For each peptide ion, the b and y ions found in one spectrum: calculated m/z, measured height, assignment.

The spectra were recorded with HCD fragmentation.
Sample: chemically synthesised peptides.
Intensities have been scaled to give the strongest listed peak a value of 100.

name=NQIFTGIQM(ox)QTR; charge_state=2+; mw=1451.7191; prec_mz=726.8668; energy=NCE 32
ProductMz | intensity | label
175.12 | 4 | y1
243.11 | 100 | b2
276.17 | 3 | y2
356.19 | 42 | b3
404.23 | 4 | y3
425.22 | 1 | y7^2
475.74 | 2 | y8^2
503.26 | 3 | b4
549.27 | 1 | y9^2
551.26 | 5 | y4
604.31 | 1 | b5
661.33 | 1 | b6
679.32 | 15 | y5
774.41 | 1 | b7
792.40 | 5 | y6
849.42 | 29 | y7
950.47 | 36 | y8
1097.54 | 63 | y9
1210.62 | 27 | y10
//

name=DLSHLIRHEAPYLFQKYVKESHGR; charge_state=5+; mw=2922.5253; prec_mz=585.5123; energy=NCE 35
ProductMz | intensity | label
175.12 | 64 | y1
185.10 | 20 | y3^2
227.11 | 5 | b4^2
228.62 | 27 | y4^2
229.12 | 41 | b2
232.14 | 31 | y2
293.14 | 7 | y5^2
316.15 | 5 | b3
325.84 | 3 | y8^3
357.19 | 31 | y6^2
367.86 | 3 | b9^3
368.54 | 5 | y9^3
369.20 | 26 | y3
391.54 | 9 | b10^3
406.72 | 16 | y7^2
418.24 | 7 | b7^2
423.89 | 3 | b11^3
453.21 | 12 | b4
456.23 | 55 | y4
460.25 | 14 | y11^3
486.77 | 8 | b8^2
488.25 | 41 | y8^2
497.94 | 4 | y12^3
551.29 | 39 | b9^2
552.29 | 60 | y13^3
552.30 | 60 | y9^2
566.29 | 13 | b5
584.65 | 17 | y14^3
586.81 | 100 | b10^2
608.32 | 32 | y15^3
616.33 | 26 | y10^2
635.34 | 28 | b11^2
650.35 | 7 | b16^3
651.34 | 3 | y16^3
679.38 | 7 | b6
689.86 | 38 | y11^2
697.03 | 6 | y17^3
704.71 | 3 | b17^3
713.37 | 40 | y6
716.87 | 64 | b12^2
746.41 | 15 | y12^2
773.41 | 30 | b13^2
786.75 | 4 | y19^3
812.44 | 23 | y7
824.45 | 7 | y20^3
827.94 | 5 | y13^2
846.95 | 5 | b14^2
876.47 | 12 | y14^2
911.98 | 5 | y15^2
975.50 | 19 | y8
976.50 | 9 | y16^2
1101.58 | 3 | b9
1103.60 | 4 | y9
//

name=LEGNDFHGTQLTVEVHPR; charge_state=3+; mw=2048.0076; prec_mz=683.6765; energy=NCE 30
ProductMz | intensity | label
175.12 | 8 | y1
205.12 | 4 | y3^2
243.13 | 31 | b2
272.17 | 26 | y2
300.16 | 4 | b3
319.17 | 1 | y5^2
368.71 | 3 | y6^2
409.23 | 23 | y3
419.23 | 2 | y7^2
475.77 | 1 | y8^2
508.30 | 24 | y4
529.23 | 1 | b5
550.24 | 5 | b10^2
618.84 | 2 | y11^2
637.34 | 49 | y5
657.31 | 4 | b12^2
687.37 | 22 | y12^2
736.41 | 42 | y6
760.90 | 13 | y13^2
813.35 | 4 | b7
818.42 | 6 | y14^2
837.46 | 47 | y7
875.44 | 6 | y15^2
903.95 | 100 | y16^2
950.54 | 15 | y8
968.47 | 41 | y17^2
971.42 | 5 | b9
1078.60 | 8 | y9
1099.48 | 11 | b10
1179.65 | 5 | y10
1212.56 | 5 | b11
1236.67 | 22 | y11
1373.73 | 4 | y12
//

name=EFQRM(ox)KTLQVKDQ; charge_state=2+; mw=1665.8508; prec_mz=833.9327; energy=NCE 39
ProductMz | intensity | label
147.08 | 21 | y1
262.10 | 38 | y2
277.12 | 10 | b2
390.20 | 100 | y3
405.18 | 4 | b3
469.23 | 8 | b7^2
489.27 | 19 | y4
561.28 | 35 | b4
589.80 | 8 | b9^2
617.33 | 5 | y5
639.34 | 3 | b10^2
708.31 | 6 | b5
836.41 | 7 | b6
937.46 | 4 | b7
959.55 | 13 | y8
1050.54 | 6 | b8
1178.60 | 10 | b9
1277.67 | 3 | b10
//

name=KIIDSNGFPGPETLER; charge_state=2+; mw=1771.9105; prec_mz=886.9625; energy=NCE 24
ProductMz | intensity | label
175.12 | 9 | y1
242.19 | 4 | b2
355.27 | 7 | b3
417.25 | 4 | y3
470.30 | 23 | b4
728.39 | 4 | b7
744.39 | 6 | y6
766.37 | 5 | y14^2
875.46 | 40 | b8
898.46 | 100 | y8
1029.54 | 4 | b10
1045.53 | 5 | y9
1102.55 | 15 | y10
1216.60 | 8 | y11
1303.63 | 26 | y12
1418.65 | 13 | y13
1531.74 | 15 | y14
1644.82 | 5 | y15
//

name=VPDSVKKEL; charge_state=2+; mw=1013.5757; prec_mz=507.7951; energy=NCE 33
ProductMz | intensity | label
132.10 | 2 | y1
197.13 | 5 | b2
261.14 | 1 | y2
312.16 | 1 | b3
352.22 | 2 | y6^2
377.73 | 1 | b7^2
389.24 | 6 | y3
399.19 | 4 | b4
409.73 | 4 | y7^2
442.25 | 2 | b8^2
458.26 | 100 | y8^2
498.26 | 1 | b5
517.33 | 7 | y4
616.40 | 2 | y5
626.35 | 1 | b6
703.43 | 11 | y6
754.45 | 1 | b7
818.46 | 15 | y7
883.49 | 1 | b8
915.51 | 12 | y8
//